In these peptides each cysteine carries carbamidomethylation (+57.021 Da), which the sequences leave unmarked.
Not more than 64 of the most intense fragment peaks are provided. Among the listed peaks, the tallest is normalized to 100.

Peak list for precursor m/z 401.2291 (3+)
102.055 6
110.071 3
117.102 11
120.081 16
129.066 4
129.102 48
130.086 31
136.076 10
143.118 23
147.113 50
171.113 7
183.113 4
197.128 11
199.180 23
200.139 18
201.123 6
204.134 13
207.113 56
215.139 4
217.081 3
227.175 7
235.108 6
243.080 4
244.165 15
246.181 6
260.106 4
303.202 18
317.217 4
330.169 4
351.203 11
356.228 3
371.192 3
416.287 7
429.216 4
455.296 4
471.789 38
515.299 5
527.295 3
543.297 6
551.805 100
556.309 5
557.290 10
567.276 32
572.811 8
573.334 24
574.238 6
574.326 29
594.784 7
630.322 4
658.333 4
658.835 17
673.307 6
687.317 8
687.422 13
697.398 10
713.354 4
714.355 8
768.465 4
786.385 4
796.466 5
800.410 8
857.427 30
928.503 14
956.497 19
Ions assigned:
147.113	y1
246.181	y2
303.202	y3
416.287	y4
471.789	y9++
551.805	y10++
260.106	b2
673.307	b6
786.385	b7
956.497	b9
129.102	y1-H2O
130.086	y1-NH3
543.297	y10-NH3++
928.503	a9
102.055	imm E
Proposed peptides:
- VCARGEIIGVK [very strong, 99%]
Mods: only the fixed ones | Elemental formula: C51H92N16O15S | Calculated mass: 1200.6649 Da | Precursor mass error: +0.5 ppm | Intensity explained: 41% | Cleavages seen: 7 of 10 | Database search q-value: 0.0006 | From protein: Inorganic pyrophosphatase (PPA1, Q15181) | Location: 129-139 | Taxon: Homo sapiens | Residues whose order the peaks leave open: A3-E6

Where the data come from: Source organism: Homo sapiens. Conditions of this sample: material: brain; extract: sarkosyl-insoluble fraction; method: label-free LC-MS/MS, Q Exactive Plus. The proteins were cleaved with trypsin. Fragment ions were generated by HCD.